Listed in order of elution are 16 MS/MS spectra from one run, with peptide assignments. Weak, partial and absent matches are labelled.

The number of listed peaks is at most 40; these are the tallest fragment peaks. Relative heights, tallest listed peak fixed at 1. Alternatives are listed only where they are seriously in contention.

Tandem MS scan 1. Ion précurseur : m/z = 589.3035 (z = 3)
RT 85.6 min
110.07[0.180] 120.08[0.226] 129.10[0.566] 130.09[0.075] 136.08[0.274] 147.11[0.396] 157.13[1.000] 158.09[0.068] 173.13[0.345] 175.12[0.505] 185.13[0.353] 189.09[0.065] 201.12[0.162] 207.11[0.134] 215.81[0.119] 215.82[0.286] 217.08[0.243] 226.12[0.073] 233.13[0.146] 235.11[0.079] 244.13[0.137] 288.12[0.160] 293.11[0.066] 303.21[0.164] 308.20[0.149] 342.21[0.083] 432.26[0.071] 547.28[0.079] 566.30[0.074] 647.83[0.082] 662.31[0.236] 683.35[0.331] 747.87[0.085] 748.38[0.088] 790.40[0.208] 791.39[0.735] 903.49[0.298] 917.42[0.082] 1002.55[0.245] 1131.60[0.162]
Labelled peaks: {"immonium Y": 136.08, "a2": 157.13, "y1-NH3": 158.09, "int(LS-CO)": 173.13, "y1": 175.12, "b2": 185.13, "int(SE-CO)": 189.09, "int(LS)": 201.12, "int(AY-CO)": 207.11, "int(SE)": 217.08, "int(AY)": 235.11, "int(KD)": 244.13, "int(SEA)": 288.12, "int(YE)": 293.11, "y2": 303.21, "y3": 432.26, "y4": 547.28, "y9^2+": 566.30, "y10^2+": 647.83, "y5": 662.31, "y11^2+": 683.35, "y12^2+": 747.87, "y12^2+ M+1": 748.38, "y6": 790.40, "y13^2+": 791.39, "y7": 903.49, "y8": 1002.55, "y9": 1131.60}
Assignment: ALSEAYEVLKDS(fo)EKR
Probability: 90%
Could also be: none
Mods: formylation on S12 | Elemental formula: C76H124N20O28 | Calculated monoisotopic mass: 1764.8894 Da | Cleavages seen: 13 of 14

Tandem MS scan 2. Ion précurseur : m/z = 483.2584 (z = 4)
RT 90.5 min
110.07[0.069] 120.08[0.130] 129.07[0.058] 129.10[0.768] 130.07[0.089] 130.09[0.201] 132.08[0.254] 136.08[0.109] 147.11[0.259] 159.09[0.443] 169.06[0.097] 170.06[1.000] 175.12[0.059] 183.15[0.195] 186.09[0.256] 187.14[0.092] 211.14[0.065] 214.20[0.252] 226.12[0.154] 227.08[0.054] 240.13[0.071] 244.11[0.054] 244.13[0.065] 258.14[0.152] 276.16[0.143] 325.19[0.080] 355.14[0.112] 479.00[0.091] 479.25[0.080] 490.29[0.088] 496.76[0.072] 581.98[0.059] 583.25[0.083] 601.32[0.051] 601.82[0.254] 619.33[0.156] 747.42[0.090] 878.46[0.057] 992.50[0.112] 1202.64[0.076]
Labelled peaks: nothing assigned
Assignment: no confident match

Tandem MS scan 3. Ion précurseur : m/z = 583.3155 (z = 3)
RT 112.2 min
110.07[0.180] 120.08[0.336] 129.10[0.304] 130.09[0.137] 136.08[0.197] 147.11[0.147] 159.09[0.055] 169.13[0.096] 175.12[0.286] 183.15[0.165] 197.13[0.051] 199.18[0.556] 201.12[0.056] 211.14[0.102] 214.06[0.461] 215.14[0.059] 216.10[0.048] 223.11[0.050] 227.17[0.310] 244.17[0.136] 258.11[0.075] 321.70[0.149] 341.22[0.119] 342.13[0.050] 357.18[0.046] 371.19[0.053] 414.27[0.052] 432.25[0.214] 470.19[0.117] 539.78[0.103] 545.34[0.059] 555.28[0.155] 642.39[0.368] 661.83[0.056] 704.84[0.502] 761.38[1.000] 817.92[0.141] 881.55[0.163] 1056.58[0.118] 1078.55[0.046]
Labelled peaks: {"y1": 175.12, "int(PI-CO)": 183.15, "a2": 199.18, "int(IS)": 201.12, "int(PI)": 211.14, "int(SGA)": 216.10, "b2": 227.17, "y6^2+": 321.70, "y4": 432.25, "y5": 545.34, "y6": 642.39, "y16^2+": 704.84, "y17^2+": 761.38, "y18^2+": 817.92, "y12": 1056.58}
Assignment: IIISGADGGTGAAPIGSIR with a sodium ion in place of a proton (+21.982 Da) (unlocalised)
Probability: 40%
Could also be: none

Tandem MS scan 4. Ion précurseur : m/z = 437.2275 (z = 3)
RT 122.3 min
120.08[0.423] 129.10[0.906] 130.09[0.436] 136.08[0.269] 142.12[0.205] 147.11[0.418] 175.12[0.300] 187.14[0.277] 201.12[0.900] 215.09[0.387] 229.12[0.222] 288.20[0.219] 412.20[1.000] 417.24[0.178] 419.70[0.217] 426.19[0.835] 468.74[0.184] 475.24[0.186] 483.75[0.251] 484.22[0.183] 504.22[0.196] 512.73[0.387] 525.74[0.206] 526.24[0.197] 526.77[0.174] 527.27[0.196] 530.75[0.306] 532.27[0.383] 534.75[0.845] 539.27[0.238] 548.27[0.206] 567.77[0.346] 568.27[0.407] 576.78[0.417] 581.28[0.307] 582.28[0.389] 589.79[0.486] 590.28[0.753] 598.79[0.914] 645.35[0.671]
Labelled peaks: {"y1-H2O": 129.10, "y1-NH3": 130.09, "y1": 147.11, "a2": 187.14, "y8-NH3^2+": 475.24, "y8^2+": 483.75, "y9-H2O^2+": 539.27, "y9^2+": 548.27, "y10-H2O^2+": 589.79, "y10-NH3^2+": 590.28, "y10^2+": 598.79}
Assignment: LTELLNEIAQK + a calcium ion in place of two protons (+37.947 Da) (site open)
Probability: 40%
Could also be: none

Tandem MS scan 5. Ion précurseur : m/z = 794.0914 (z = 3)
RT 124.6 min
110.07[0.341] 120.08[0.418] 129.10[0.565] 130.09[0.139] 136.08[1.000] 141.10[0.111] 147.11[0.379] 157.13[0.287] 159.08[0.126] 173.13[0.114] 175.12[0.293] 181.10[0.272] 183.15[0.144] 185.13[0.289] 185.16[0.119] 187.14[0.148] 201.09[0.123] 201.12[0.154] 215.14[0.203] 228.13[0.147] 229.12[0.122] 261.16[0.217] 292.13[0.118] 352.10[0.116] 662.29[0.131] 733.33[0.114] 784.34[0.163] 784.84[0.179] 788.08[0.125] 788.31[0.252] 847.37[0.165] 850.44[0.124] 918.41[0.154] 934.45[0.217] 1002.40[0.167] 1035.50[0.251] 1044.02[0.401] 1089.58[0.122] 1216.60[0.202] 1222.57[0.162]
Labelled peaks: {"immonium H": 110.07, "b2": 159.08, "y1": 175.12, "prec-NH3^3+": 788.08, "y16^2+": 850.44, "y9": 934.45, "y10": 1035.50}
Assignment: SALTGHLLLSTLHTNDATSALSR with an M+1 precursor
Probability: 30%
Could also be: SALTGHLLLSTLHTNDATSAISR with an M+1 precursor (confidence 30%)
I/L variants: identical fragment masses.

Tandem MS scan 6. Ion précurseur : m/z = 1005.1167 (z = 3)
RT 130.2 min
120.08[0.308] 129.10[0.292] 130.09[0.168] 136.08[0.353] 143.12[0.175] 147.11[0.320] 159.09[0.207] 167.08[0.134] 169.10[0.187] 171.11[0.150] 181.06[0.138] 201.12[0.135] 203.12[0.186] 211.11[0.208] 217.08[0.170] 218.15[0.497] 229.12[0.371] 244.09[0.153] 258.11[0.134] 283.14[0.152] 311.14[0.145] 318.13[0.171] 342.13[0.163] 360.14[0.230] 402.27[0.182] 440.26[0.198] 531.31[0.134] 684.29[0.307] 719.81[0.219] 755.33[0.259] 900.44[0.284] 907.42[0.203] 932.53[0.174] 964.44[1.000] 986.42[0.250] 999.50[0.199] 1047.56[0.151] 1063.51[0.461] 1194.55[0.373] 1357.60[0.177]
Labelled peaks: {"immonium F": 120.08, "y1-H2O": 129.10, "y1-NH3": 130.09, "immonium Y": 136.08, "a2": 143.12, "y1": 147.11, "b2": 171.11, "y2-NH3": 201.12, "y2": 218.15, "int(FY-CO)": 283.14, "int(FY)": 311.14, "y4": 402.27, "y5": 531.31, "y9-CH4SO": 900.44, "y8": 907.42, "y9": 964.44, "y10-CH4SO": 999.50, "y10": 1063.51, "y11": 1194.55, "y12": 1357.60}
Assignment: GLLEGKYDDMN(deam)EAAFYMVGNM(ox)DEAIAK with an M+1 precursor
Probability: 90%
Could also be: none
Mods: deamidation on N11 and oxidation on M21 | Elemental formula: C130H198N30O46S3 | Calculated monoisotopic mass: 3011.3239 Da | Cleavages seen: 10 of 26

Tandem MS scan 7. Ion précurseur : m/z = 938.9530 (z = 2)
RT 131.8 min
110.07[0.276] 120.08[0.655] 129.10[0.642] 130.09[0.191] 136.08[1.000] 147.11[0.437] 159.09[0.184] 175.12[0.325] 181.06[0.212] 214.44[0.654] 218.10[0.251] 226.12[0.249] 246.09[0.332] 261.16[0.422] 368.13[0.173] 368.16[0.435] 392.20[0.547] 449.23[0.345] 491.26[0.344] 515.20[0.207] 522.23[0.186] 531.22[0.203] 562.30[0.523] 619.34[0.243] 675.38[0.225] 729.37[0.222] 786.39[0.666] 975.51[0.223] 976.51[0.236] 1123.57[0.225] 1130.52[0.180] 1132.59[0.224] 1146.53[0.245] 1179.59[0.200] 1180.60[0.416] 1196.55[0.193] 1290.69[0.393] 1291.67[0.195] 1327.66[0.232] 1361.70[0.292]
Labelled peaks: {"immonium F": 120.08, "y1-H2O": 129.10, "y1-NH3": 130.09, "immonium Y": 136.08, "y1": 147.11, "int(MN-CO)": 218.10, "int(MN)": 246.09, "y2": 261.16, "int(GYM(ox))": 368.13, "b3": 368.16, "y3": 392.20, "y4": 491.26, "b4": 515.20, "b5-CH4SO": 522.23, "y5": 562.30, "y6": 675.38, "y10": 1132.59, "y13": 1361.70}
Assignment: FGYM(ox)ASANTELIAVMNK with an M+1 precursor
Probability: 99%
Could also be: none
Mods: oxidation on M4 | Elemental formula: C82H130N20O26S2 | Calculated monoisotopic mass: 1874.8907 Da | Cleavages seen: 9 of 16

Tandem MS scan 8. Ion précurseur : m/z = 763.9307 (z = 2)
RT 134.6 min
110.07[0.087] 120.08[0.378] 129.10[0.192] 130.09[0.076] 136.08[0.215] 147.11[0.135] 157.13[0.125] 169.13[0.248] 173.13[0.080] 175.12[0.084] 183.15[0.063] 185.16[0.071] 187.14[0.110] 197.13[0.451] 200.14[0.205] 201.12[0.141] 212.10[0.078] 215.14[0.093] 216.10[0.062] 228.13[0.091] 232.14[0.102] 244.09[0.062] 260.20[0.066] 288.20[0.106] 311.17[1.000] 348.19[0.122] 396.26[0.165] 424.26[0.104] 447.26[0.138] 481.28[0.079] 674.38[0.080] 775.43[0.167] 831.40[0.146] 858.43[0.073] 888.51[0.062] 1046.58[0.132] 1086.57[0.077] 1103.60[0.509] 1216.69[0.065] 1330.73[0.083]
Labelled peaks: {"y1-H2O": 129.10, "y1-NH3": 130.09, "y1": 147.11, "a2": 169.13, "int(TI-CO)": 187.14, "b2": 197.13, "int(NI-CO)": 200.14, "int(TI)": 215.14, "int(TN)": 216.10, "int(NI)": 228.13, "b3": 311.17, "y3": 348.19, "a4": 396.26, "b4": 424.26, "y4": 447.26, "b5": 481.28, "y6": 674.38, "y7": 775.43, "y8": 888.51, "y10": 1046.58, "y11-NH3": 1086.57, "y11": 1103.60, "y12": 1216.69, "y13": 1330.73}
Assignment: (+26)-VANIGGTITNIVNSK
Probability: 85%
Could also be: none
Mods: an acetaldehyde adduct on the N-terminus | Calculated monoisotopic mass: 1525.8464 Da | Cleavages seen: 10 of 14

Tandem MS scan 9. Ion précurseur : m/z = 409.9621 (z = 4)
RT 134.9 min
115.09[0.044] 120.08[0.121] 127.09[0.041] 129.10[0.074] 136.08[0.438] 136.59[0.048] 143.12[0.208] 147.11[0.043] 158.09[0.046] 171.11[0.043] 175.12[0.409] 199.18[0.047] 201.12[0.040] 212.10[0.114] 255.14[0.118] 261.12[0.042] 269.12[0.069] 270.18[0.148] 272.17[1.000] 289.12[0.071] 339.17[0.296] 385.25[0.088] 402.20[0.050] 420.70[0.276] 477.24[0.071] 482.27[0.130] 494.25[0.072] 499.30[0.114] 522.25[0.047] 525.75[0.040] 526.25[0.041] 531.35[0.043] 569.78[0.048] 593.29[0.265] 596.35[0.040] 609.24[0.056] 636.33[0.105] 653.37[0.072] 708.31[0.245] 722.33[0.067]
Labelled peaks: {"a2": 129.10, "immonium Y": 136.08, "y2^2+": 136.59, "int(GI-CO)": 143.12, "y1-NH3": 158.09, "int(GI)": 171.11, "y1": 175.12, "int(PN)": 212.10, "y2-NH3": 255.14, "int(GPN)": 269.12, "b3": 270.18, "y2": 272.17, "y3": 385.25, "y4-NH3": 482.27, "a5": 494.25, "y4": 499.30, "b5": 522.25, "b6": 593.29, "y5": 596.35, "y6": 653.37, "b7": 708.31}
Assignment: VGILDADIYGPNIPR, carrying an aluminium ion in place of three protons (+23.958 Da) at an undetermined site
Probability: 65%
Could also be: VGLLDADIYGPNIPR with an aluminium ion in place of three protons (+23.958 Da) (unlocalised) (confidence 20%)
I/L variants: identical fragment masses.

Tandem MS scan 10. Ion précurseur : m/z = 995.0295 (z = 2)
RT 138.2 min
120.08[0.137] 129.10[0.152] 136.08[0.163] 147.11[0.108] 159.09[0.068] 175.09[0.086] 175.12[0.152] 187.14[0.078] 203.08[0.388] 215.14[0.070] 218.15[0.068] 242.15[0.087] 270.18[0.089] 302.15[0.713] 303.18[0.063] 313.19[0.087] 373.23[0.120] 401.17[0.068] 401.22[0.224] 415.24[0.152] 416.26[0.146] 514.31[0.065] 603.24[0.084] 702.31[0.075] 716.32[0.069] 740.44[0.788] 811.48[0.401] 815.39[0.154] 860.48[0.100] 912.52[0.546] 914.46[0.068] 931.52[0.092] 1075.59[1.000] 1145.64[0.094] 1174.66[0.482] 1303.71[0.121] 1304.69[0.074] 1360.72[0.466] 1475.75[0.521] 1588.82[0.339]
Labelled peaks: nothing assigned
Assignment: no peptide assigned

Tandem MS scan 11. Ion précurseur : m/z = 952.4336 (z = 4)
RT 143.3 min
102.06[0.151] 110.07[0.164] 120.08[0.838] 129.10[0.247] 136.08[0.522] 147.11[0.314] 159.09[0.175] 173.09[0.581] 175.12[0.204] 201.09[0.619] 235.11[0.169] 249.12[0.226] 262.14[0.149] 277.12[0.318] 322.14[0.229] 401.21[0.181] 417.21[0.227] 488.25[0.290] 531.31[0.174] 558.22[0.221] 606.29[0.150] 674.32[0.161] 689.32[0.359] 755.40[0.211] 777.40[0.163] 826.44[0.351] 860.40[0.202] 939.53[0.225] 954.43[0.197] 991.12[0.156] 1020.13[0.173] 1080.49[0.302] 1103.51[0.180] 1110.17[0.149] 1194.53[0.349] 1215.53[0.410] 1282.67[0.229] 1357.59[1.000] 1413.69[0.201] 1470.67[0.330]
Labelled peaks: {"immonium E": 102.06, "immonium H": 110.07, "immonium F": 120.08, "y1-H2O": 129.10, "immonium Y": 136.08, "y1": 147.11, "a2": 173.09, "b2": 201.09, "int(SF)": 235.11, "int(EF-CO)": 249.12, "y2": 262.14, "int(EF)": 277.12, "y5": 531.31, "y7": 755.40, "y8": 826.44, "y22^3+": 860.40, "y9": 939.53, "y29^3+": 1110.17, "y12": 1282.67, "y13": 1413.69}
Assignment: AEFEGN(deam)VSFDEC(cam)SKEEYIKQMDDLLASHGVLDK with an M+2 precursor
Probability: 60%
Could also be: AEFEGNVSFDEC(cam)SKEEYIKQ(deam)MDDLLASHGVLDK with an M+2 precursor (confidence 15%); AEFEGNVSFDEC(cam)SKEEYIKQMDDLLASHGVLDK with an M+3 precursor (confidence 15%)
The 1 Da shift has two readings: isotope or deamidation.

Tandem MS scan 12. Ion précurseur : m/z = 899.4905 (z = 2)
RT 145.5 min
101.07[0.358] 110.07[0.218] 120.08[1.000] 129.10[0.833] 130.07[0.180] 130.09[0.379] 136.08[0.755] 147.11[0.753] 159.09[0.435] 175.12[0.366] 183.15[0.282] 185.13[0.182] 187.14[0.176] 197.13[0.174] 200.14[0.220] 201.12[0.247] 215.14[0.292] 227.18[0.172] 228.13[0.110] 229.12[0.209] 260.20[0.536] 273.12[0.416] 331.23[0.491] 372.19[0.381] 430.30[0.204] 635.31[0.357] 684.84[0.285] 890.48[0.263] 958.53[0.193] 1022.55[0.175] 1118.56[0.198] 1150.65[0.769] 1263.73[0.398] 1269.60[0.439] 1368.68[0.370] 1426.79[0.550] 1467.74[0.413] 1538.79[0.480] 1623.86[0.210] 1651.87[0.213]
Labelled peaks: {"immonium Q": 101.07, "y1-H2O": 129.10, "y1-NH3": 130.09, "immonium Y": 136.08, "y1": 147.11, "int(LA)": 185.13, "int(QV-CO)": 200.14, "int(QV)": 228.13, "y2": 260.20, "b3": 273.12, "y3": 331.23, "b4": 372.19, "y4": 430.30, "prec-H2O^2+": 890.48, "y12": 1150.65, "y13": 1263.73, "b13": 1269.60, "b14": 1368.68, "y14": 1426.79, "b15": 1467.74, "b16": 1538.79, "b17": 1651.87}
Assignment: GSQVYLGSAELAAVVALK, carrying a sodium ion in place of a proton (+21.982 Da) at an undetermined site
Probability: 90%
Could also be: none

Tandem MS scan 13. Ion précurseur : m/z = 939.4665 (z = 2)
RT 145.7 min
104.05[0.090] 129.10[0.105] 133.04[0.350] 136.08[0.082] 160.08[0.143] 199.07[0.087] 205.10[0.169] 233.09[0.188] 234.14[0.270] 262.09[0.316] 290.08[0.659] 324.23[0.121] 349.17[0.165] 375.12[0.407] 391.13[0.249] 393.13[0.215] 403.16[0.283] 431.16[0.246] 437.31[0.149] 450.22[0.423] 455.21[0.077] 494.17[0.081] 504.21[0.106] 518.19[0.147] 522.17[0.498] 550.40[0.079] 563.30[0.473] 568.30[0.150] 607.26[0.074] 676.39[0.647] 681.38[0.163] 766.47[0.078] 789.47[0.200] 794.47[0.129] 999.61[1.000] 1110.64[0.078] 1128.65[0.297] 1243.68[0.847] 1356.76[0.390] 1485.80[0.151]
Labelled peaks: nothing assigned
Assignment: unassigned

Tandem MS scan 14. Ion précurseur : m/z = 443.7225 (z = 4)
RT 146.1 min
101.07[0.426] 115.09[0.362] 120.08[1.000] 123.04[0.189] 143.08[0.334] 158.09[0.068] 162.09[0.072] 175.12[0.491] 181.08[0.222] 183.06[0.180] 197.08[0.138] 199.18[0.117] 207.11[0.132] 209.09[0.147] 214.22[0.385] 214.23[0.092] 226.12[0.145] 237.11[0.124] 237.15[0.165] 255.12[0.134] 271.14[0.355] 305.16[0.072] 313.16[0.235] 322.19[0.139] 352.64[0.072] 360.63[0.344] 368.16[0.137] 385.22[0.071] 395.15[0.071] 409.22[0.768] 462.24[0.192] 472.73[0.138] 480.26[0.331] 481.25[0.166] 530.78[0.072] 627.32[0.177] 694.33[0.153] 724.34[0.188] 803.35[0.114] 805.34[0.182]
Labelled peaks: {"immonium Q": 101.07, "a2": 115.09, "immonium F": 120.08, "b2": 143.08, "y1-NH3": 158.09, "y1": 175.12, "int(QP)": 226.12, "b3": 271.14, "y2-NH3": 305.16, "y2": 322.19, "y3": 409.22, "y4-H2O": 462.24, "y4": 480.26, "y5": 627.32, "y12-NH3^2+": 694.33, "y6-NH3": 724.34, "b8": 805.34}
Assignment: AAQPQADVLLNFASFR with an aluminium ion in place of three protons (+23.958 Da) (unlocalised)
Probability: 90%
Could also be: none

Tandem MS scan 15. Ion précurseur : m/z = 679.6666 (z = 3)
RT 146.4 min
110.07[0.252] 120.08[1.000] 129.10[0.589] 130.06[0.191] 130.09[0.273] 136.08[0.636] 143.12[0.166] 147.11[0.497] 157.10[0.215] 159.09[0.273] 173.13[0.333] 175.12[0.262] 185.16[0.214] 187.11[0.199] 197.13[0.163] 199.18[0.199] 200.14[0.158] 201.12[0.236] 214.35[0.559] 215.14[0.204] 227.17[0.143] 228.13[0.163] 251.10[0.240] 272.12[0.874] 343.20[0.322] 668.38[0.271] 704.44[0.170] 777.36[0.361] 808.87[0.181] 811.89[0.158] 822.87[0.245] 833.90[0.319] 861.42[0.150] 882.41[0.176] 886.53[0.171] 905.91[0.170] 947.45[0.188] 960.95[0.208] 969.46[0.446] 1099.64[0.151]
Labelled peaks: {"immonium F": 120.08, "a2": 129.10, "y1-NH3": 130.09, "y1": 147.11, "b2": 157.10, "int(TV-CO)": 173.13, "int(VS)": 187.11, "y3^2+": 197.13, "int(TV)": 201.12, "int(IT)": 215.14, "b3": 272.12, "y6": 668.38, "y15^2+": 777.36, "y16^2+": 833.90, "y19-NH3^2+": 960.95, "y19^2+": 969.46}
Assignment: VGDVITGTVSSVTDFGAFVK with a calcium ion in place of two protons (+37.947 Da); the site is not settled
Probability: 40%
Could also be: none

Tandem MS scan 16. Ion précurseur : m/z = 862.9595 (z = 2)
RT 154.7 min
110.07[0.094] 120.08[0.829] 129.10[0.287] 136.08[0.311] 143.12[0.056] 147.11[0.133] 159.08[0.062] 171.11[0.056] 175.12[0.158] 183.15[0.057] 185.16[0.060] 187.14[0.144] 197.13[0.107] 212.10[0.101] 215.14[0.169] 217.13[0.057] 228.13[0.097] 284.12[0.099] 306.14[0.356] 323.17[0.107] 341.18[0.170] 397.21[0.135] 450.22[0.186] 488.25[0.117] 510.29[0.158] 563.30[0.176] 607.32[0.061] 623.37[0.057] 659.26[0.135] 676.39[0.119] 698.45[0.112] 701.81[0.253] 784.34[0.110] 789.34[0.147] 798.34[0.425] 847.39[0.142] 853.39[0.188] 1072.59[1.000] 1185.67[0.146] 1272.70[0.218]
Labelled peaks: {"immonium F": 120.08, "y1-H2O": 129.10, "y1": 147.11, "b2": 159.08, "int(PN(deam)A)": 284.12, "b3": 306.14, "int(LPN(deam)A)": 397.21, "y4": 450.22, "int(PN(deam)ALI)": 510.29, "y5": 563.30, "int(PN(deam)ALIL)": 623.37, "y6": 676.39, "y10": 1072.59, "y11": 1185.67, "y12": 1272.70}
Assignment: TGFFSLPN(deam)ALILSESK
Probability: 95%
Could also be: none
Mods: deamidation on N8 | Elemental formula: C80H125N17O25 | Calculated monoisotopic mass: 1723.9033 Da | Cleavages seen: 9 of 15

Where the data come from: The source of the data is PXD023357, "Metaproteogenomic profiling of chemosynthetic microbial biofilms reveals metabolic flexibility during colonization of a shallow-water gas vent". Recorded for this sample: organism: microbial mat metagenome (Epsilon- and Gammaproteobacteria); material: filamentous microbial biofilm; setting: shallow-water marine gas vent, about 3 m depth; extract: total protein, Laemmli buffer and urea, in-gel trypsin digest; method: label-free nanoLC-MS/MS, C18, Q Exactive HF, data-dependent acquisition. Protein digestion was performed with trypsin.